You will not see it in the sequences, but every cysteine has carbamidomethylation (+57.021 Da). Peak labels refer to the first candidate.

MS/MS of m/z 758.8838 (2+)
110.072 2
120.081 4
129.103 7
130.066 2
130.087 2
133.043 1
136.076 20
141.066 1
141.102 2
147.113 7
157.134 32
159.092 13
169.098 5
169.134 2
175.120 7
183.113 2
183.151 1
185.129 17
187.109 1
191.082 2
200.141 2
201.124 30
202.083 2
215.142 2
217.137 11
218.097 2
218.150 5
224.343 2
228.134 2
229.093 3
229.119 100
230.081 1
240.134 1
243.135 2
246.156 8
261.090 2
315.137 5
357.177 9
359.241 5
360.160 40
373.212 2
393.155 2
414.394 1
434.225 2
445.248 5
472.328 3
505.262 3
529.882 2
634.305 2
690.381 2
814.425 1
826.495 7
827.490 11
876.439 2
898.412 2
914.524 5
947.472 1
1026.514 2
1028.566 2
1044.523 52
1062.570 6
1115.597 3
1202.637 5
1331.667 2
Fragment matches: 147.113: y(1) +K, 434.225: y(4) +TGE, 505.262: y(5) +A, 634.305: y(6) +E, 876.439: y(8) +LE, 947.472: y(9) +A, 1044.523: y(10) +P, 229.119: b(2) +VE, 360.160: b(3) +M, 129.103: y(1)-H2O, 130.087: y(1)-NH3, 1026.514: y(10)-H2O, 201.124: a(2), 141.102: internal PA-CO, 157.134: internal AL-CO, 169.098: internal PA, 185.129: internal AL, 215.142: internal LE-CO, 243.135: internal LE, 261.090: internal EM
ID: VEMIPALEEATGEK
Confidence: 99%
Modified residues: none | Formula: C65H109N15O24S | Calculated mass: 1515.7491 Da | Explained intensity: 64% | Bonds covered: 9 of 13 | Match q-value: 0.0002

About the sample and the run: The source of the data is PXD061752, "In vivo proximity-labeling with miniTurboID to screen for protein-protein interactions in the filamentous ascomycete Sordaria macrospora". Sample source (organism): Sordaria macrospora. Cleaved with trypsin. Instrument: Q Exactive HF. These are deconvoluted peaks, so an ion of higher charge, the precursor included, can appear at its 1+ m/z.